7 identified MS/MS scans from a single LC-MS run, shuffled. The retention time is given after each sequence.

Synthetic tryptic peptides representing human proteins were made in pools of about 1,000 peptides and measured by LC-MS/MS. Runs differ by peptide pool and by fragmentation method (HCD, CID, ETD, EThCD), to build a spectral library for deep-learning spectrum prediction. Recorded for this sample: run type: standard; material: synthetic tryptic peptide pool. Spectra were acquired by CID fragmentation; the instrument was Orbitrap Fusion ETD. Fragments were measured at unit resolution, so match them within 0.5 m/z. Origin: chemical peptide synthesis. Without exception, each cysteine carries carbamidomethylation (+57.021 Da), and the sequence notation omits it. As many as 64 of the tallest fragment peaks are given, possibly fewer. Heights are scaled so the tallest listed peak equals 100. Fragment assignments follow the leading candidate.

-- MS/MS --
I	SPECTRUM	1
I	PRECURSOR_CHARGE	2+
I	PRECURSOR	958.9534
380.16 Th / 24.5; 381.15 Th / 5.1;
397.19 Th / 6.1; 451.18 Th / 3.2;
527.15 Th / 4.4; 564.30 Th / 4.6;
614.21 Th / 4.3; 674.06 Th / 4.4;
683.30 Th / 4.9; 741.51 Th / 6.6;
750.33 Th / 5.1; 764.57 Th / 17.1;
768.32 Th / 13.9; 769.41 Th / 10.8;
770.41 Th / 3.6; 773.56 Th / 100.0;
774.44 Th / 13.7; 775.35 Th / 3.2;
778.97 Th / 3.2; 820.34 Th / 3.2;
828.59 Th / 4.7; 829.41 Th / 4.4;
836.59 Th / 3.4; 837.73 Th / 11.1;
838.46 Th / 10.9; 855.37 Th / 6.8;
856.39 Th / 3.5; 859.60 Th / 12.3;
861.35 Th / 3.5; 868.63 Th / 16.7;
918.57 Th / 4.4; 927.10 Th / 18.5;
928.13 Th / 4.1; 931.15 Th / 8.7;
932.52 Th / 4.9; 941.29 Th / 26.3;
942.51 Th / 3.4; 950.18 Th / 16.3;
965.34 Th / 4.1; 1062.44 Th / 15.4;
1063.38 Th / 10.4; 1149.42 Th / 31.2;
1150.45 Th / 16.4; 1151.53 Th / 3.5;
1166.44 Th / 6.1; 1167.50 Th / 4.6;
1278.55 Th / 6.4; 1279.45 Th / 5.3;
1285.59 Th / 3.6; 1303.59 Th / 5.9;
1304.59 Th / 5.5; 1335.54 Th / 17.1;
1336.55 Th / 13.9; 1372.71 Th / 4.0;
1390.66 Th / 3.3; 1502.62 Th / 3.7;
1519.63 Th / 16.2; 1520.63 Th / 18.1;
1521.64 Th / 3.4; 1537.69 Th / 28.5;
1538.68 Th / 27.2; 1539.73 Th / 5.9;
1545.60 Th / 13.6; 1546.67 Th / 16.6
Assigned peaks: {"380.16": "y3", "527.15": "y4", "614.21": "y5", "965.34": "y8", "1062.44": "y9", "1149.42": "y10", "1278.55": "y11", "1335.54": "y12", "1545.60": "y14", "773.56": "y14 2+", "837.73": "y15 2+", "768.32": "b7", "855.37": "b8", "1303.59": "b12", "1390.66": "b13", "1537.69": "b14", "868.63": "b16 2+", "451.18": "b4-H2O", "564.30": "b5-H2O", "750.33": "b7-H2O", "1285.59": "b12-H2O", "1372.71": "b13-H2O", "1519.63": "b14-H2O", "950.18": "precursor-H2O 2+", "381.15": "y3 M+1", "856.39": "b8 M+1", "1063.38": "y9 M+1", "1150.45": "y10 M+1", "1279.45": "y11 M+1", "1304.59": "b12 M+1", "1336.55": "y12 M+1", "1538.68": "b14 M+1"}
Interpretation: ELEPLGESPHTLSM[+15.9949]PTY
Estimated confidence: 0.99
tR = 36.9 min

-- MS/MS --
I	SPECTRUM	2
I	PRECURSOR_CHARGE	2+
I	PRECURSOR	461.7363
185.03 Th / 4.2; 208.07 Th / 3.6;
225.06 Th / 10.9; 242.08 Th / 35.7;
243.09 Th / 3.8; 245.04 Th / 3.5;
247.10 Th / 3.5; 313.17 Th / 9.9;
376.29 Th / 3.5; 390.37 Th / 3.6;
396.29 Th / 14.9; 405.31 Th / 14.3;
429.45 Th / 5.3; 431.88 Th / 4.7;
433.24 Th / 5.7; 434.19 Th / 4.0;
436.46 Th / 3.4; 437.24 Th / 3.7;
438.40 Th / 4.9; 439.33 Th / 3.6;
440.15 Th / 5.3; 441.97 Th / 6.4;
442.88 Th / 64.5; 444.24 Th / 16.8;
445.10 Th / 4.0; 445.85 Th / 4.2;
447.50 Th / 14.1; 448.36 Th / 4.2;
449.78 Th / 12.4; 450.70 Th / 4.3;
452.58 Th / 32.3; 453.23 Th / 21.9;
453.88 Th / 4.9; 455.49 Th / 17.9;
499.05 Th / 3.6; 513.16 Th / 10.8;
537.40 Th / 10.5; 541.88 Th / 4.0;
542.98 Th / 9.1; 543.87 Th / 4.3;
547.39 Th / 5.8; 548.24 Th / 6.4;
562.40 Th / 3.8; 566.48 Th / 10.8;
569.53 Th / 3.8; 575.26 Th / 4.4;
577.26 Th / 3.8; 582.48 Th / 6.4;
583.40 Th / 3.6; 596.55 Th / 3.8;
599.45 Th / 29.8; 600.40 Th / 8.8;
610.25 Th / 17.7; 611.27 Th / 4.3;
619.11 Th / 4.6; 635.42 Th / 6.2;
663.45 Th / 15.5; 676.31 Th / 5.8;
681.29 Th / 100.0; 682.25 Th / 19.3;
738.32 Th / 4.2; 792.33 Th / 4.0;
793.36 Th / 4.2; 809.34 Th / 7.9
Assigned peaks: {"247.10": "y2", "376.29": "y3", "513.16": "y4", "610.25": "y5", "681.29": "y6", "809.34": "y7", "405.31": "y7 2+", "242.08": "b2", "313.17": "b3", "547.39": "b5", "676.31": "b6", "792.33": "y7-NH3", "225.06": "b2-NH3", "396.29": "b7 2+ or y7-H2O 2+", "452.58": "precursor-H2O 2+", "611.27": "y5 M+1", "682.25": "y6 M+1"}
Interpretation: IQAPHEDL
Estimated confidence: 0.99
tR = 25.2 min

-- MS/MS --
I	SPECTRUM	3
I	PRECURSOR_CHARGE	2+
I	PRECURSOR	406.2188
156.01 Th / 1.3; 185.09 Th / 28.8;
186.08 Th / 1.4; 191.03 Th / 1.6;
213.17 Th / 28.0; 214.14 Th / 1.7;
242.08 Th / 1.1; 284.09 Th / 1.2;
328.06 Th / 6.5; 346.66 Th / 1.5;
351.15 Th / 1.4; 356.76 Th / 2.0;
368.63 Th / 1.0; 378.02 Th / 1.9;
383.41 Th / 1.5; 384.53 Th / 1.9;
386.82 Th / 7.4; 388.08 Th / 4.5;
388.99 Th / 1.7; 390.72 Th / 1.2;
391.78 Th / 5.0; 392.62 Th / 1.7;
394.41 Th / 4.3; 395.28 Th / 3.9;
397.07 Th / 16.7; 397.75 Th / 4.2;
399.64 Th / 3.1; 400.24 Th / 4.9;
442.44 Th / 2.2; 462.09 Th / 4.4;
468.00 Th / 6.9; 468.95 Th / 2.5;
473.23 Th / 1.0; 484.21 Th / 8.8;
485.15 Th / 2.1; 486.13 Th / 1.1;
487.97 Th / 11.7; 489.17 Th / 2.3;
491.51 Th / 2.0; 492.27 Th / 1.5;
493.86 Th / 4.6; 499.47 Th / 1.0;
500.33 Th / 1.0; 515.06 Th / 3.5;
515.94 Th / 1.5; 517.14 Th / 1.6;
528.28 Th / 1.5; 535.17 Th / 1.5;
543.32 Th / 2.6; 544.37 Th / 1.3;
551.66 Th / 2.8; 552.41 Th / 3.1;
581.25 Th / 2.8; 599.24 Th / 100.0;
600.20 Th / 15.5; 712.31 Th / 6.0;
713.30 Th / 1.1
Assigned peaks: {"484.21": "y4", "599.24": "y5", "712.31": "y6", "356.76": "y6 2+", "213.17": "b2", "328.06": "b3", "581.25": "y5-H2O", "185.09": "a2", "485.15": "y4 M+1", "600.20": "y5 M+1", "713.30": "y6 M+1"}
Interpretation: VLDSLQH
Estimated confidence: 0.95
tR = 21.6 min

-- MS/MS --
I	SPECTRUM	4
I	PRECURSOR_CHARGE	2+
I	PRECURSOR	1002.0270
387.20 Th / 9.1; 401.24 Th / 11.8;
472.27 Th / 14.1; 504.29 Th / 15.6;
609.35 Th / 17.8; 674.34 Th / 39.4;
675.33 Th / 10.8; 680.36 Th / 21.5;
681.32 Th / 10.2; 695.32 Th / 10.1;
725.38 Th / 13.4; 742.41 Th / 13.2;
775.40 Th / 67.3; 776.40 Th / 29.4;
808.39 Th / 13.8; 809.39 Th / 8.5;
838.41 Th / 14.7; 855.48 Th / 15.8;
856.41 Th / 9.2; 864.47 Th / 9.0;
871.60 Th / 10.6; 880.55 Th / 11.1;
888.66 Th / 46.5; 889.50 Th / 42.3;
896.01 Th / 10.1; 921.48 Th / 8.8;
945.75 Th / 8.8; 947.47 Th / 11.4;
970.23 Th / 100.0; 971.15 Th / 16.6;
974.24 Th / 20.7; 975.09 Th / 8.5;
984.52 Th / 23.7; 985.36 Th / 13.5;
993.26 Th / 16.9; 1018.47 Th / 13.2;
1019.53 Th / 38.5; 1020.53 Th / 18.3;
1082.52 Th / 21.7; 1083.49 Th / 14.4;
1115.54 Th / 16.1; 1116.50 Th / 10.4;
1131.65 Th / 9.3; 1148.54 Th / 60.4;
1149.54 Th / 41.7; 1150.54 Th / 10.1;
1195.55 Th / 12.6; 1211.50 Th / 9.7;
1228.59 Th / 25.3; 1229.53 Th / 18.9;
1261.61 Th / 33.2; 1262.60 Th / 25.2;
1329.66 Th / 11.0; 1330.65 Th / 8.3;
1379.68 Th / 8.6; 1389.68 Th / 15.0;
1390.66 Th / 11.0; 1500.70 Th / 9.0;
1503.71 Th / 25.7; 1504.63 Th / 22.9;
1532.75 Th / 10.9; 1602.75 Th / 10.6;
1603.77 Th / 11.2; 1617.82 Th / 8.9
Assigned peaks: {"401.24": "y3", "472.27": "y4", "609.35": "y5", "680.36": "y6", "864.47": "y8", "1082.52": "y10", "1195.55": "y11", "1379.68": "y13", "695.32": "b6", "808.39": "b7", "921.48": "b8", "1602.75": "b15", "775.40": "y7-H2O", "993.26": "precursor-H2O 2+", "681.32": "y6 M+1", "776.40": "y7-H2O M+1", "809.39": "b7 M+1", "1083.49": "y10 M+1", "1603.77": "b15 M+1"}
Interpretation: PYSYIALIAM[+15.9949]AIAHAPER
Estimated confidence: 0.99
tR = 57.1 min

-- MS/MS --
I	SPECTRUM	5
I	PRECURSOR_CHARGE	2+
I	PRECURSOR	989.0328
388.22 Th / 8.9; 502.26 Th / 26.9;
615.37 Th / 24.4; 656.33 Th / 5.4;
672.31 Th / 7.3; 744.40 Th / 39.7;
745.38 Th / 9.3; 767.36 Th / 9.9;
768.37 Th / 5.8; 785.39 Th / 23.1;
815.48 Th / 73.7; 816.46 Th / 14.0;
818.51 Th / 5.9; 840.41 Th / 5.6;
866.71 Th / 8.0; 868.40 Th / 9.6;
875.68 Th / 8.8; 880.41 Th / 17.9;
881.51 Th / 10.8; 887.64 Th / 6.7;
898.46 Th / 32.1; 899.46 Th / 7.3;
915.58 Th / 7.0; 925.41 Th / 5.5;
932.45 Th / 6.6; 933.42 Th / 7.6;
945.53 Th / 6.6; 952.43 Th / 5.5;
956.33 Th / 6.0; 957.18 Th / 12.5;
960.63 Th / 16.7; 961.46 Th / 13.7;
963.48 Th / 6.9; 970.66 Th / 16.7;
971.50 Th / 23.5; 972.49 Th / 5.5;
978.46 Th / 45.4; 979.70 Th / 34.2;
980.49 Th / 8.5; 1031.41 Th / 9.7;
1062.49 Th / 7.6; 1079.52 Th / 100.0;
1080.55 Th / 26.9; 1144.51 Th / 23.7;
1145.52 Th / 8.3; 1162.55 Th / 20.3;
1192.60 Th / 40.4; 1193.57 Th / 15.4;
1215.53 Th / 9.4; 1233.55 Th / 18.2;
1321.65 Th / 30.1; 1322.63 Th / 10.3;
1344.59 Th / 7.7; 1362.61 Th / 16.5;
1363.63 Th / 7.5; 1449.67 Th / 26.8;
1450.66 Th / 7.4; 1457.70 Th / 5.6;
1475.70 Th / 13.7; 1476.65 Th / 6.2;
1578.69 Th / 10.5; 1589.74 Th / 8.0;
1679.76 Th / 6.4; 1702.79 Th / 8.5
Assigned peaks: {"388.22": "y3", "502.26": "y4", "615.37": "y5", "744.40": "y6", "815.48": "y7", "978.46": "y8", "1079.52": "y9", "1192.60": "y10", "1321.65": "y11", "1449.67": "y12", "1578.69": "y13", "1679.76": "y14", "840.41": "y14 2+", "932.45": "y16 2+", "656.33": "b6", "785.39": "b7", "898.46": "b8", "1162.55": "b10", "1233.55": "b11", "1362.61": "b12", "1475.70": "b13", "1589.74": "b14", "1702.79": "b15", "1062.49": "y9-NH3", "767.36": "b7-H2O", "880.41": "b8-H2O", "1144.51": "b10-H2O", "1215.53": "b11-H2O", "1344.59": "b12-H2O", "1457.70": "b13-H2O", "971.50": "a9", "745.38": "y6 M+1", "816.46": "y7 M+1", "881.51": "b8-H2O M+1", "899.46": "b8 M+1", "1080.55": "y9 M+1", "1193.57": "y10 M+1", "1322.63": "y11 M+1", "1363.63": "b12 M+1", "1450.66": "y12 M+1", "1476.65": "b13 M+1"}
Interpretation: ILATEQEITYAELNLQK
Estimated confidence: 0.99
tR = 43.1 min

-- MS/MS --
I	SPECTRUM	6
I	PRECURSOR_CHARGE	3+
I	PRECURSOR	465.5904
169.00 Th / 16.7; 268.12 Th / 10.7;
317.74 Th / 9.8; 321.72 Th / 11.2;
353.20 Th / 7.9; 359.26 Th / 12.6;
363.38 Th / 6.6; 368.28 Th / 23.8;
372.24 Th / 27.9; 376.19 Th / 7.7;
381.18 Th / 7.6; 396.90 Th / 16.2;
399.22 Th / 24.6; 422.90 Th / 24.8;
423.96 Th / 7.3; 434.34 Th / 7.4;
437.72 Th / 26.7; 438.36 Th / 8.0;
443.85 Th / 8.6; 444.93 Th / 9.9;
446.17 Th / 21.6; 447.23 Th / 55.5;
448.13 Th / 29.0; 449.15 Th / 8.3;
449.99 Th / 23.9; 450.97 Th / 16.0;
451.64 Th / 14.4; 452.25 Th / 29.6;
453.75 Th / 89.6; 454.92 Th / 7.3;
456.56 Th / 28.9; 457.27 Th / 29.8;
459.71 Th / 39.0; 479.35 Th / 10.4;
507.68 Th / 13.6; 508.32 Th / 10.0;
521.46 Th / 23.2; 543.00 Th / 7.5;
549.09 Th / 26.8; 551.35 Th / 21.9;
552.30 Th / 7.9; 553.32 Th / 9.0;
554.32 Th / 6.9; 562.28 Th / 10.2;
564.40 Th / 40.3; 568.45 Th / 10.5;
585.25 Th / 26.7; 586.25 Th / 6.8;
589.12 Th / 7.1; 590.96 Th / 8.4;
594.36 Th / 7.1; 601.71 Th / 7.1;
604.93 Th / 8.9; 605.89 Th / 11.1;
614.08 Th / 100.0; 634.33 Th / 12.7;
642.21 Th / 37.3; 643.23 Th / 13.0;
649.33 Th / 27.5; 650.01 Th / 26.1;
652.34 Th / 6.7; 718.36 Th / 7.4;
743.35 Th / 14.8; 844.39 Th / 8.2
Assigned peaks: {"399.22": "y3", "585.25": "y4", "642.21": "y5", "321.72": "y5 2+", "743.35": "y6", "372.24": "y6 2+", "844.39": "y7", "422.90": "y7 2+", "507.68": "y9 2+", "564.40": "y10 2+", "614.08": "y11 2+", "649.33": "y12 2+", "169.00": "b2", "268.12": "b3", "452.25": "b5", "551.35": "b6", "652.34": "b7", "434.34": "b5-H2O", "634.33": "b7-H2O", "317.74": "b7-H2O 2+", "368.28": "b8-H2O 2+", "396.90": "b9-H2O 2+", "353.20": "a4", "459.71": "precursor-H2O 3+", "552.30": "b6 M+1", "586.25": "y4 M+1", "643.23": "y5 M+1"}
Interpretation: PAVLAVTTGWSHR
Estimated confidence: 0.99
tR = 33.7 min

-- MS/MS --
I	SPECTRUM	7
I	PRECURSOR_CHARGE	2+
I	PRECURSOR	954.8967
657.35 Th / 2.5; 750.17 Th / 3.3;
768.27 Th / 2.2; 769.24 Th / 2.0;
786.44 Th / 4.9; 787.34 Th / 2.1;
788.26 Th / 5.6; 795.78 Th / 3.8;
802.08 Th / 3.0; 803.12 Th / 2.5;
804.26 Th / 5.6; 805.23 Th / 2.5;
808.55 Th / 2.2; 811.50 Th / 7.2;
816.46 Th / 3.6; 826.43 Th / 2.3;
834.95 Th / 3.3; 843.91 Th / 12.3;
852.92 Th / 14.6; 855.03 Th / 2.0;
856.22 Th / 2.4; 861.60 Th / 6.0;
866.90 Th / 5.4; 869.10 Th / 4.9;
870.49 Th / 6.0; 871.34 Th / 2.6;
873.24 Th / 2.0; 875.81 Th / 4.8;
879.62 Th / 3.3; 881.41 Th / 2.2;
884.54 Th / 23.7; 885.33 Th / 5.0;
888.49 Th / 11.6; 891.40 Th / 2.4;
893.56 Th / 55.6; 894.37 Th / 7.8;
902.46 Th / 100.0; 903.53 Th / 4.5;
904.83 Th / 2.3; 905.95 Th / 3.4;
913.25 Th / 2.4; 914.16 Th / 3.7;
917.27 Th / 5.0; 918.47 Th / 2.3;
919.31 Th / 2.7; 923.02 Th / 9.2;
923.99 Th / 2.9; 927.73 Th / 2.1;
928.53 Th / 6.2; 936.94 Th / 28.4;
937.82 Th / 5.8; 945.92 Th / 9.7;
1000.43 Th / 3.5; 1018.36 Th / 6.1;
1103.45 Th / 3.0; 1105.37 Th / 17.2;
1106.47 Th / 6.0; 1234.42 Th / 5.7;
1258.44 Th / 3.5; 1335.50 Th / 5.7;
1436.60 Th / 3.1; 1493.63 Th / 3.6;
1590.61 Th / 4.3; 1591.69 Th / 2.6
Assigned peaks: {"788.26": "y7", "917.27": "y8", "1018.36": "y9", "1105.37": "y10", "1234.42": "y11", "1335.50": "y12", "1436.60": "y13", "1493.63": "y14", "919.31": "y17 2+", "804.26": "b8", "891.40": "b9", "1258.44": "b12", "1590.61": "b15", "852.92": "b16 2+", "902.46": "b17 2+", "1000.43": "y9-H2O", "873.24": "b9-H2O", "1103.45": "b11-H2O", "843.91": "b16-H2O 2+", "893.56": "b17-H2O 2+", "945.92": "precursor-H2O 2+", "805.23": "b8 M+1", "918.47": "y8 M+1", "1106.47": "y10 M+1", "1591.69": "b15 M+1"}
Interpretation: ATDQGTTESTEHM[+15.9949]GQNVS
Estimated confidence: 0.99
tR = 12.2 min